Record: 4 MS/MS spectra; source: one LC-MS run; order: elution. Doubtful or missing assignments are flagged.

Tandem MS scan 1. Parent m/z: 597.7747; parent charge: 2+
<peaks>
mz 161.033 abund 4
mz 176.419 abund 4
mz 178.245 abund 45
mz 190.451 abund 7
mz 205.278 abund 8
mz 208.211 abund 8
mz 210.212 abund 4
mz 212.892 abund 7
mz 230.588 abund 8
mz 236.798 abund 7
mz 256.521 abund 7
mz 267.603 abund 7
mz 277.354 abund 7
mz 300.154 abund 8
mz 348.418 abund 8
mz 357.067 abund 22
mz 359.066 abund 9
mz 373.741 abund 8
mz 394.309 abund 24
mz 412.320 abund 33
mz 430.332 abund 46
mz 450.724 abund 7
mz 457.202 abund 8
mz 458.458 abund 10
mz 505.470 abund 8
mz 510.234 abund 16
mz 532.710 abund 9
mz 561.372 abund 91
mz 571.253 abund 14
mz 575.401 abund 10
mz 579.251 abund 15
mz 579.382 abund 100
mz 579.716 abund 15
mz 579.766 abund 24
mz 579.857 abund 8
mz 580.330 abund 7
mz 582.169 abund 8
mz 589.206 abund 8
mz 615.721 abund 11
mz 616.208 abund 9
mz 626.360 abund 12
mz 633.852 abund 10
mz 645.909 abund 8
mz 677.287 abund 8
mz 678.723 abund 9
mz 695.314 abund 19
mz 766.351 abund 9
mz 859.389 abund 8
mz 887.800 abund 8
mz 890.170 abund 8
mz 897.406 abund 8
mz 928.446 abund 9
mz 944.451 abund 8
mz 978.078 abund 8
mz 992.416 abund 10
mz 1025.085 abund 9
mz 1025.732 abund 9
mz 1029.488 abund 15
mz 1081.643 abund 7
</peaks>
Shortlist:
#1 ALDEAGQRSTM[Oxidation], 90%
PTMs: oxidation on M11
Elemental formula: C46H79N15O20S
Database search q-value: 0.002
Measured neutral mass: 1193.535 Da
Peaks accounted for: [(300.154, "b3"), (510.234, "y4"), (695.314, "y6"), (766.351, "y7"), (928.446, "b9"), (992.416, "y9-18"), (1029.488, "b10")]

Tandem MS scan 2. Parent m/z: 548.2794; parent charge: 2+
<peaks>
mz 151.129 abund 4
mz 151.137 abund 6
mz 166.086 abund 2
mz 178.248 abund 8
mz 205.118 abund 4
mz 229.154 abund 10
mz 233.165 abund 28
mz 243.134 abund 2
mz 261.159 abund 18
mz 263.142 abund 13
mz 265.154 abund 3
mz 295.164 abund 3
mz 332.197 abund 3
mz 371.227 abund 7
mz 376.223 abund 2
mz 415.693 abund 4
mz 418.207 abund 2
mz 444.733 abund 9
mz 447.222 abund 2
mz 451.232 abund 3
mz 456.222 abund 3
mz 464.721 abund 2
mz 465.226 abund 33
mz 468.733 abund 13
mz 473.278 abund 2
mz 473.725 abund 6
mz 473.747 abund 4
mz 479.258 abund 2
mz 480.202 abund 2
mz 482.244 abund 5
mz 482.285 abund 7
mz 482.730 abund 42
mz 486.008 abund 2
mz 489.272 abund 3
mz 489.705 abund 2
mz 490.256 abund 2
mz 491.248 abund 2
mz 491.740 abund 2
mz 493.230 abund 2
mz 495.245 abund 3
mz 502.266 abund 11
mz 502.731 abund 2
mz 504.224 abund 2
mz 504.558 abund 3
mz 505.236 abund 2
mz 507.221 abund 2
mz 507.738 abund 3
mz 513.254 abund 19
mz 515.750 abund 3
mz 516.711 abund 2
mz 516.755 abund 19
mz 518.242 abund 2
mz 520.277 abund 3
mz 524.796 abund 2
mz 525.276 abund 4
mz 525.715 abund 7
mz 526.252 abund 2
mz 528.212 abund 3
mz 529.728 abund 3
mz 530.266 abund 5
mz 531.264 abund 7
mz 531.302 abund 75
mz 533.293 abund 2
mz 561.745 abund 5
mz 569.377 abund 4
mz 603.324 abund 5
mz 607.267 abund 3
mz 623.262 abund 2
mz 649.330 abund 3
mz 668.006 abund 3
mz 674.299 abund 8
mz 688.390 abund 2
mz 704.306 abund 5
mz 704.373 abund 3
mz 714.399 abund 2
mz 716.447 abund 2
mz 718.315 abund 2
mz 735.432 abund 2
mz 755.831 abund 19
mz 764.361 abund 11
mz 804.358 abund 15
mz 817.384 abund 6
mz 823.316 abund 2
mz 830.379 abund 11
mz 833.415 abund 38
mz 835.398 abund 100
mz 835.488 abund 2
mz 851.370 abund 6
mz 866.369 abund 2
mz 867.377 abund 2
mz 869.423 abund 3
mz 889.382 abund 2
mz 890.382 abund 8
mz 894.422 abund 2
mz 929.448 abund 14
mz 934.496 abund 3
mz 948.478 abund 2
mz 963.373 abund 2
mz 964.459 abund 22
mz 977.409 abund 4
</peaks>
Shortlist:
#1 FLADRTEML, 99%
PTMs: none
Elemental formula: C48H78N12O15S
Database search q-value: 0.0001
Measured neutral mass: 1094.544 Da
Peaks accounted for: [(233.165, "a2"), (261.159, "b2"), (263.142, "y2"), (332.197, "b3"), (418.207, "y7^2+"), (447.222, "b4"), (473.725, "b8-18^2+"), (482.730, "b8^2+"), (493.230, "y4"), (518.242, "int(RTEM)"), (603.324, "b5"), (649.330, "y5"), (704.373, "b6"), (764.361, "y6"), (817.384, "y7-18"), (833.415, "b7"), (835.398, "y7"), (948.478, "y8"), (964.459, "b8")]

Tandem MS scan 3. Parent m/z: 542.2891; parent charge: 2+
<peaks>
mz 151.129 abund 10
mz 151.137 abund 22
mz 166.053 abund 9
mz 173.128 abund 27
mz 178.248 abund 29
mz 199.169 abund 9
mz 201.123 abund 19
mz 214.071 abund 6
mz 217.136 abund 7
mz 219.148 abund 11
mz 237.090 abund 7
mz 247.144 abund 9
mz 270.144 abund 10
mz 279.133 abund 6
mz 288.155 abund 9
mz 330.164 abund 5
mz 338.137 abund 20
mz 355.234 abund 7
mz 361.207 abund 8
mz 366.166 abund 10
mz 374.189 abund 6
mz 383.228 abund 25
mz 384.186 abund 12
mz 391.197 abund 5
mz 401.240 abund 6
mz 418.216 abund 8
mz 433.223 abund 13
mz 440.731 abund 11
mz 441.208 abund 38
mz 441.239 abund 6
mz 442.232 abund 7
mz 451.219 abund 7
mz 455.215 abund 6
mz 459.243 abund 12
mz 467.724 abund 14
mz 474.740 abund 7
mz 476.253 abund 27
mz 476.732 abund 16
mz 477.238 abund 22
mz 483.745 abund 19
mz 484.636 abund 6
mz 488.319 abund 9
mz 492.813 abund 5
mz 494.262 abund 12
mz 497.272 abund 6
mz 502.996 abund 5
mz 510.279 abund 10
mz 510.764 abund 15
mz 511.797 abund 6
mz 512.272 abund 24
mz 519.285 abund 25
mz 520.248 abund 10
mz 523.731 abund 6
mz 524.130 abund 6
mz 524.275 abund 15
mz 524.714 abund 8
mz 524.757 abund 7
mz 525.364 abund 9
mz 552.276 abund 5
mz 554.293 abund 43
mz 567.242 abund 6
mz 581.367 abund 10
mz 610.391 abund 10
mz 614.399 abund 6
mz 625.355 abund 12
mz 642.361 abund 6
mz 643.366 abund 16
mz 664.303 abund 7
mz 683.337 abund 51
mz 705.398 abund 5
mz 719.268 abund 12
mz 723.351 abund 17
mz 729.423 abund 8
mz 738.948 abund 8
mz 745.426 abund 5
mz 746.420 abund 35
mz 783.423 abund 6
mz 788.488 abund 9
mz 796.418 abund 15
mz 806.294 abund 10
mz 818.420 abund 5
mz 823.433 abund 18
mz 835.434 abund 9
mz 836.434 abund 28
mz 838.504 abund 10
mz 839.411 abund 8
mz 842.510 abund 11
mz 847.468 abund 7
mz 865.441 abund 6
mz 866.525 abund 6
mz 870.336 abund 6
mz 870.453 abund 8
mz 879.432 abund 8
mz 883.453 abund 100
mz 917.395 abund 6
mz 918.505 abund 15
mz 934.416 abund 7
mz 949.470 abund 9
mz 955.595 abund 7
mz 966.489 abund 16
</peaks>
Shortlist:
#1 SLSIEIGHEV, 99%
PTMs: none
Elemental formula: C47H78N12O17
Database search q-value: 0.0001
Measured neutral mass: 1082.564 Da
Peaks accounted for: [(173.128, "a2"), (201.123, "b2"), (270.144, "b3-18"), (288.155, "b3"), (330.164, "int(SIE)"), (383.228, "b4-18"), (384.186, "y3"), (401.240, "b4"), (433.223, "y8-18^2+"), (441.208, "y4"), (442.232, "y8^2+"), (474.740, "b9-18^2+"), (483.745, "b9^2+"), (512.272, "b5-18"), (554.293, "y5"), (625.355, "b6-18"), (643.366, "b6"), (683.337, "y6"), (796.418, "y7"), (865.441, "y8-18"), (883.453, "y8"), (966.489, "b9")]

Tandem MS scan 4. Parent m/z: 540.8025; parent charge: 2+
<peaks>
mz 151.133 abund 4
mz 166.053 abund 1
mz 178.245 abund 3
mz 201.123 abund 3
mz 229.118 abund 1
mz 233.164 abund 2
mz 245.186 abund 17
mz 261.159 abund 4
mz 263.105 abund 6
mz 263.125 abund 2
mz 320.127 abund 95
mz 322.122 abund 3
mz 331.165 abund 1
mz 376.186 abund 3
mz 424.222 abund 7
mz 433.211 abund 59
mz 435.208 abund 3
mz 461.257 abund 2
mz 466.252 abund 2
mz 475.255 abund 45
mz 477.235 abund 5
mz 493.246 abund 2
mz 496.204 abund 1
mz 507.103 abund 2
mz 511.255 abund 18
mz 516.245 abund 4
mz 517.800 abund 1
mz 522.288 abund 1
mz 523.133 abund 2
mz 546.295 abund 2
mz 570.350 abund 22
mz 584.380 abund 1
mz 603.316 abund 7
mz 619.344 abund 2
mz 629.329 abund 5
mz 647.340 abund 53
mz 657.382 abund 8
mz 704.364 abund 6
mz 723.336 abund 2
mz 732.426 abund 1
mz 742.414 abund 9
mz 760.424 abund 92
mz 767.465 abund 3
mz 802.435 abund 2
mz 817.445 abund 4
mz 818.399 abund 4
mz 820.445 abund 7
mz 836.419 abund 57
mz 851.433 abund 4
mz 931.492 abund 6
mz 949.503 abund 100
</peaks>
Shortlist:
#1 LFEADFILL, 80%
#2 other, 20%
Measured neutral mass: 1079.590 Da
Peaks accounted for: [(233.164, "a2"), (245.186, "y2"), (261.159, "b2"), (723.336, "b6"), (802.435, "y7-18"), (820.445, "y7"), (836.419, "b7"), (931.492, "b8-18"), (949.503, "b8")]
Probable second peptide in the scan: DIFTGLIGPM[Oxidation] [z=2] - y1 166.053, b2 229.118, y2 263.105, y3 320.127, b3 376.186, y4 433.211, b4 477.235, y5 546.295, y6 603.316, b6 647.340, y7 704.364, b7 760.424, b8 817.445, y8 851.433

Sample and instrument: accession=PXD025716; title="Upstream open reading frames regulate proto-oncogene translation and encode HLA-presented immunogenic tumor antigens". Sampled organism(s): Homo sapiens. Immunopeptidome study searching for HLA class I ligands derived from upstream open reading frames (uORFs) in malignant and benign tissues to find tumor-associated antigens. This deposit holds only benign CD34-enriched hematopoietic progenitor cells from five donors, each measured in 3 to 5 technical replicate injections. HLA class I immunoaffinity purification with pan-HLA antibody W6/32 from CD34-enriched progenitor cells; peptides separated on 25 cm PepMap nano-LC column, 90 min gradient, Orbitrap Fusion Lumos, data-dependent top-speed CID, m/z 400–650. Conditions of this sample: material: CD34-enriched hematopoietic progenitor cells from mobilized blood; clinical group: benign (no hematological malignancy); extract: HLA class I peptides (W6/32 immunoaffinity); method: nano-LC-MS/MS, Orbitrap Fusion Lumos, CID, positive. There was no protease digestion in this experiment. Fragmentation technique: CID.